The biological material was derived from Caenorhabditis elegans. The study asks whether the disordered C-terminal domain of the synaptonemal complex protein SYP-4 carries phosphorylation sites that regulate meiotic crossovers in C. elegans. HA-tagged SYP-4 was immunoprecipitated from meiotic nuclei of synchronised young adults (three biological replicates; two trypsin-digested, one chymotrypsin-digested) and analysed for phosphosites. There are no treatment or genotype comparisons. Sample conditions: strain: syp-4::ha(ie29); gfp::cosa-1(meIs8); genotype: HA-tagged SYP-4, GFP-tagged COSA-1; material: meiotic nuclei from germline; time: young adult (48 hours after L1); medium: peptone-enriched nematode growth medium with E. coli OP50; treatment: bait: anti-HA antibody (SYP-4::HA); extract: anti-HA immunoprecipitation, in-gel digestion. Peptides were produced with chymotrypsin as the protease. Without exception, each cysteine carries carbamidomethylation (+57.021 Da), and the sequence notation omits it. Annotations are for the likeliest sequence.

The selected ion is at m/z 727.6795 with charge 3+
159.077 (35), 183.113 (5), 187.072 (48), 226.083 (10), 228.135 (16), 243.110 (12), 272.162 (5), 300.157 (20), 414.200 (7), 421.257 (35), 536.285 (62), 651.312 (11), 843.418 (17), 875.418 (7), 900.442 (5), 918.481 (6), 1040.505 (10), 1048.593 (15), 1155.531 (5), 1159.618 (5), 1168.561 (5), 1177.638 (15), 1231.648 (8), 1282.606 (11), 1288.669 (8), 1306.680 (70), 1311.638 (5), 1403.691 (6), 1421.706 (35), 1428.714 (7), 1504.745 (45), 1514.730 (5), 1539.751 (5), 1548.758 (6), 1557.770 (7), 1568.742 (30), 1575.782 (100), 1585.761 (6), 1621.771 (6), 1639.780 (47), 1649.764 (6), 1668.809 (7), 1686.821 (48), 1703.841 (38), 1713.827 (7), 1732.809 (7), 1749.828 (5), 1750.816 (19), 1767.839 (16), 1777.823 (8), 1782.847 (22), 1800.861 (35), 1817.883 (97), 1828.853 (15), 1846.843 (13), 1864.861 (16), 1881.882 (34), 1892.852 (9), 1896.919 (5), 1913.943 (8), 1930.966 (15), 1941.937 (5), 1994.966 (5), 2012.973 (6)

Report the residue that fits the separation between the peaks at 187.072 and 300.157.
They sit 113.085 apart, and that matches leucine or isoleucine (L/I) (residue mass 113.084).

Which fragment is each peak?
421.257 [y3]; 536.285 [y4]; 651.312 [y5]; 1048.593 [y8]; 1177.638 [y9]; 1306.680 [y10]; 1421.706 [y11]; 1568.742 [y12]; 1639.780 [y13]; 1767.839 [y14]; 1881.882 [y15]; 1994.966 [y16]; 187.072 [b2]; 300.157 [b3]; 414.200 [b4]; 918.481 [y7-17]; 1159.618 [y9-18]; 1288.669 [y10-18]; 1403.691 [y11-18]; 1504.745 [y12-64]; 1575.782 [y13-64]; 1621.771 [y13-18]; 1703.841 [y14-64]; 1749.828 [y14-18]; 1750.816 [y14-17]; 875.418 [y14-18^2]; 1817.883 [y15-64]; 1864.861 [y15-17]; 1930.966 [y16-64]; 159.077 [a2]; 272.162 [a3]; 228.135 [internal-LN]; 243.110 [internal-NQ]

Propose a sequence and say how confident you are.
DALNQAM[Oxidation]DEEIKRDDRVF (very strong)

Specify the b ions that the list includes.
b2, b3 and b4.

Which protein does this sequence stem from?
Pyruvate dehydrogenase E1 component subunit beta, mitochondrial (pdhb-1, O44451), residues 29 to 46.

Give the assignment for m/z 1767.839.
mz=1767.839; ion=y14; description=the last 14 residues (QAMDEEIKRDDRVF), charge 1+

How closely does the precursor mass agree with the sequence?
Theoretical m/z 727.6795; mass error -0.1 ppm.